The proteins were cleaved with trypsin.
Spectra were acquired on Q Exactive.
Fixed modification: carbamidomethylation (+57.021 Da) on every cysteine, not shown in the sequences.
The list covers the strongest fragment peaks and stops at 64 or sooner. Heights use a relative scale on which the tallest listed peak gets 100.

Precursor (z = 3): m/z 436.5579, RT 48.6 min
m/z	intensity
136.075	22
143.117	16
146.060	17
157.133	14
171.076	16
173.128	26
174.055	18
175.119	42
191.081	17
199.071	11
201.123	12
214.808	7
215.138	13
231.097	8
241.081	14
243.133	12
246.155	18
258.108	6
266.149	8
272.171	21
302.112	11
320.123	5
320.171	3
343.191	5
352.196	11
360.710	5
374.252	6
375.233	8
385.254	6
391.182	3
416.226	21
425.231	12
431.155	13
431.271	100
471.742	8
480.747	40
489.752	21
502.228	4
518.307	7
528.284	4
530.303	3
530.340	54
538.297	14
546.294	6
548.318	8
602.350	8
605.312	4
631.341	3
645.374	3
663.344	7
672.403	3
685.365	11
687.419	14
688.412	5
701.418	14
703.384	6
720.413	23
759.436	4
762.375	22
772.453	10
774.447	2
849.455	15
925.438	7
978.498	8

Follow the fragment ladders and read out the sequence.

The precursor ion (m/z 436.5579, charge 3+) has a neutral mass of 1306.652 Da.

Series: y; read from: C-terminus; start: water plus a proton (19.018):
y1 175.119: +156.101 = R
y2 246.155: +71.036 = A
y3 374.252: +128.097 = K
y4 431.271: +57.019 = G
y5 530.340: +99.069 = V
y6 720.413: +190.073 = W(+3.99)
y7 849.455: +129.042 = E
y8 978.498: +129.043 = E
Between the last y ion and the whole peptide (MH+): 329.16 = a gap, left open

Reading, N- to C-terminus: [gap 329.16]EEW(+3.99)VGKAR (unresolved stretches are given as masses).

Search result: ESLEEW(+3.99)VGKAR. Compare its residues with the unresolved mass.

ESL accounts for the 329.16 gap (calc. 329.159).
Calculated mass 1306.652 Da; observed 1306.652 Da.

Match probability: 0.90
Annotated peaks: 175.119 [y1 +R], 246.155 [y2 +A], 374.252 [y3 +K], 431.271 [y4 +G], 530.340 [y5 +V], 720.413 [y6 +W(+3.99)], 360.710 [y6++], 849.455 [y7 +E], 425.231 [y7++], 978.498 [y8 +E], 489.752 [y8++], 546.294 [y9++ +L], 703.384 [y6-NH3], 352.196 [y6-NH3++], 416.226 [y7-H2O++], 480.747 [y8-H2O++], 199.071 [b2-H2O], 173.128 [internal SL-CO], 201.123 [internal SL], 215.138 [internal LE-CO], 243.133 [internal LE], 302.112 [internal EW(+3.99)-H2O], 320.123 [internal EW(+3.99)]